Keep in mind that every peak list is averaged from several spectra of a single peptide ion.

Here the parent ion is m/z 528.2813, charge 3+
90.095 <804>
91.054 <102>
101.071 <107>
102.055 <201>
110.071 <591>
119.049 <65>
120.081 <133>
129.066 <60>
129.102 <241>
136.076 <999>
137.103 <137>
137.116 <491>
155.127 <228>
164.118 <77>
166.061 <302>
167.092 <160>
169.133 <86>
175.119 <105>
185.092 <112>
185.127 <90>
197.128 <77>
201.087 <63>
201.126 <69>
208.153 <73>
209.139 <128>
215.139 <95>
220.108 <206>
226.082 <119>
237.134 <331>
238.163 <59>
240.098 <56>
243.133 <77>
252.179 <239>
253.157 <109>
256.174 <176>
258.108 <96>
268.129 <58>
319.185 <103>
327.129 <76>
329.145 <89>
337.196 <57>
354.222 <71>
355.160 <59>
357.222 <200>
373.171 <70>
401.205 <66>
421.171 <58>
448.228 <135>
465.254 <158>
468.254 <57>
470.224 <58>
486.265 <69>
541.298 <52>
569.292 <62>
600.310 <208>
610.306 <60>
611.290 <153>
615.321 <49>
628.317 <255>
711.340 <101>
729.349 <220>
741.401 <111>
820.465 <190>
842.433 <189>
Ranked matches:
  K(+8.01)AEQYLLENETTK(+8.01) - 99%
PTMs: a heavy SILAC label on K1 and a heavy SILAC label on K13 | Backbone bonds with an ion: 11 of 12 | Species: Escherichia coli | Order taken from the database: K1-A2
Ion assignments:
136.076: imm. Y
137.116: y1-H2O
628.317: b5
155.127: y1
729.349: y6
600.310: y5
102.055: imm. E
357.222: y3
842.433: y7
256.174: y2
465.254: b4
611.290: b5-NH3
448.228: b4-NH3
741.401: b6
101.071: imm. Q
319.185: b3-H2O
711.340: y6-H2O
329.145: int. AEQ
208.153: b2
486.265: y4
610.306: b5-H2O
238.163: y2-H2O
421.171: int. EQY
468.254: y4-H2O
337.196: b3

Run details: The sample was obtained from Escherichia coli. Acquired with HCD fragmentation.